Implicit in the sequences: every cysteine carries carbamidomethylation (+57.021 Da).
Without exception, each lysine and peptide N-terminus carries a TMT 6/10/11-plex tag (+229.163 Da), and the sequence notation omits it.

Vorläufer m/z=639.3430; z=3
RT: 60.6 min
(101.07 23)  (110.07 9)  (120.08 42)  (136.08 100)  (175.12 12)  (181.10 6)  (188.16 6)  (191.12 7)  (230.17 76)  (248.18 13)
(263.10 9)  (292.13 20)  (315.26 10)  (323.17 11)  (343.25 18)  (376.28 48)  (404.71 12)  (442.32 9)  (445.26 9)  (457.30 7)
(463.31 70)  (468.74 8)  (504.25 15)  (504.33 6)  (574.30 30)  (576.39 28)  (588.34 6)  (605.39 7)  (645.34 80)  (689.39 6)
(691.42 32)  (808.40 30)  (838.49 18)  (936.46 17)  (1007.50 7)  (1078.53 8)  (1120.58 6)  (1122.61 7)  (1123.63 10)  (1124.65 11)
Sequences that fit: {"SQEAYQAAFDISK": "99%"}
PTMs: only the fixed ones
Mass error: -1.1 ppm
Share of listed intensity explained: 76%
Bonds covered: 11 of 12
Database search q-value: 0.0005
Organism: Oreochromis niloticus
Labelled peaks: 376.28 = y1, 463.31 = y2, 576.39 = y3, 691.42 = y4, 838.49 = y5, 445.26 = b2, 574.30 = b3, 645.34 = b4, 808.40 = b5, 936.46 = b6, 1007.50 = b7, 1078.53 = b8, 263.10 = int(FD), 292.13 = int(YQ), 101.07 = imm. Q, 120.08 = imm. F, 136.08 = imm. Y, 230.17 = cleaved tag

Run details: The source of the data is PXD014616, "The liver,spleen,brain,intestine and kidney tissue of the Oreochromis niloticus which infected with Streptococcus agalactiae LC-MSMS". The material is from Oreochromis niloticus niloticus. Conditions of this sample: fraction: 10. Digest: trypsin. Setup: Q Exactive, HCD.